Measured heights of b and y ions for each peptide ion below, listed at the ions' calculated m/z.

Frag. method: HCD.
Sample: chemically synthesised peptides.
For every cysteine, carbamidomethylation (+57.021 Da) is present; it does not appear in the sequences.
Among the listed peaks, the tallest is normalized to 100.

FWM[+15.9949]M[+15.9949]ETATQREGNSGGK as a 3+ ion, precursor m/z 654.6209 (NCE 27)
147.113	3	y1
204.134	3	y2
261.156	2	y3
334.155	27	b2
402.702	1	y8++
481.190	6	b3
517.255	4	y10++
519.252	2	y6
552.773	7	y11++
603.297	14	y12++
648.295	3	y7
667.818	16	y13++
722.305	2	b11++
741.336	46	y14++
814.854	100	y15++
907.893	7	y16++
908.375	8	b16++
1205.587	2	y12

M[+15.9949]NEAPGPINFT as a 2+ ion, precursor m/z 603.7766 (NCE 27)
120.066	12	y1
262.086	54	b2
267.134	52	y2
391.128	62	b3
462.165	100	b4
494.261	1	y4
559.218	5	b5
591.314	10	y5
616.240	55	b6
648.335	4	y6
713.292	6	b7
745.388	81	y7
816.425	5	y8
826.376	36	b8
940.419	44	b9
1087.488	4	b10

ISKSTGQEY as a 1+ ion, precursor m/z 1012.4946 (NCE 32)
182.081	23	y1
201.123	8	b2
311.124	13	y2
329.218	49	b3
416.250	65	b4
439.182	13	y3
517.298	40	b5
574.320	35	b6
597.251	30	y5
684.284	31	y6
702.378	71	b7
812.378	100	y7
831.421	85	b8
899.411	65	y8

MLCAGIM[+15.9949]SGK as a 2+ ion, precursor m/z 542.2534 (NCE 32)
147.113	8	y1
204.134	6	y2
245.132	46	b2
291.166	21	y3
340.176	1	y7++
405.162	24	b3
420.191	33	y8++
438.202	27	y4
476.200	2	b4
476.733	8	y9++
551.286	8	y5
608.307	61	y6
646.305	1	b6
679.344	67	y7
839.375	100	y8
937.394	1	b9
952.459	13	y9

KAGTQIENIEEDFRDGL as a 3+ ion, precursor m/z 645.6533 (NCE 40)
132.102	9	y1
189.123	3	y2
200.139	14	b2
243.637	2	b5++
257.161	3	b3
358.208	3	b4
364.701	2	b7++
421.722	1	b8++
460.251	14	y4
478.264	3	b9++
486.267	30	b5
599.351	27	b6
607.320	100	y5
722.347	30	y6
725.346	1	y12++
728.394	17	b7
789.376	1	y13++
842.437	36	b8
851.389	38	y7
955.521	4	b9
980.432	34	y8
1084.563	1	b10
1093.516	3	y9
1207.559	3	y10

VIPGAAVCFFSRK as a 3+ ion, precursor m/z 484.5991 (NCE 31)
147.113	3	y1
213.160	18	b2
269.161	10	y4++
303.214	2	y2
342.695	2	y5++
390.246	10	y3
422.710	6	y6++
472.245	4	y7++
507.763	5	y8++
537.314	20	y4
543.282	12	y9++
571.792	34	y10++
620.319	100	y11++
676.861	1	y12++
684.383	23	y5
844.413	34	y6
943.482	15	y7
1014.519	9	y8
1085.556	4	y9
1142.578	10	y10

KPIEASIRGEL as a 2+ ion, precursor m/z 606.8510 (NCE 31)
132.102	2	y1
226.155	12	b2
339.239	10	b3
539.319	4	b5
541.304	12	b10++
542.803	38	y10++
587.351	5	y5
674.383	14	y6
745.420	34	y7
874.463	83	y8
987.547	54	y9
1084.600	100	y10

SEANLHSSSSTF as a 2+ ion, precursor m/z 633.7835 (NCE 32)
166.086	100	y1
217.082	66	b2
267.134	51	y2
288.119	11	b3
326.656	2	b6++
402.162	7	b4
515.246	8	b5
652.305	31	b6
739.337	19	b7
752.321	13	y7
826.369	18	b8
865.405	5	y8
913.401	21	b9
979.448	6	y9
1000.433	15	b10
1050.485	23	y10
1101.481	10	b11

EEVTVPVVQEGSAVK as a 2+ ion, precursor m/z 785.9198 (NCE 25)
147.113	1	y1
246.181	1	y2
259.092	7	b2
317.218	1	y3
358.161	6	b3
404.250	1	y4
459.209	8	b4
461.272	1	y5
507.285	7	y10++
556.819	2	y11++
558.277	6	b5
590.314	1	y6
655.330	1	b6
656.877	1	y13++
718.373	2	y7
817.441	2	y8
916.510	1	y9
1013.563	100	y10
1112.631	5	y11
1213.679	9	y12
1312.747	2	y13
1424.727	1	b14

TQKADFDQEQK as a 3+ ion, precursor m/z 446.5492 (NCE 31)
147.113	100	y1
230.114	63	b2
272.640	22	b5++
275.171	57	y2
324.153	9	y5++
403.688	30	b7++
404.214	35	y3
429.246	10	b4
467.717	12	b8++
532.273	91	y4
544.273	51	b5
554.767	87	y9++
618.796	16	y10++
647.299	97	y5
691.341	16	b6
794.368	42	y6
806.368	25	b7
909.395	19	y7
980.432	42	y8

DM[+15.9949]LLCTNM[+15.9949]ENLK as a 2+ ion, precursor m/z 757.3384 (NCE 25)
147.113	8	y1
260.197	6	y2
263.070	83	b2
374.240	6	y3
376.154	100	b3
489.238	30	b4
503.282	5	y4
513.223	4	y8++
569.765	4	y9++
626.307	10	y10++
649.268	6	b5
650.318	4	y5
699.825	2	y11++
750.316	2	b6
764.361	13	y6
864.359	1	b7
865.408	27	y7
1011.394	1	b8
1025.439	80	y8
1138.523	31	y9
1140.437	1	b9
1251.607	17	y10
1254.480	1	b10
1367.564	2	b11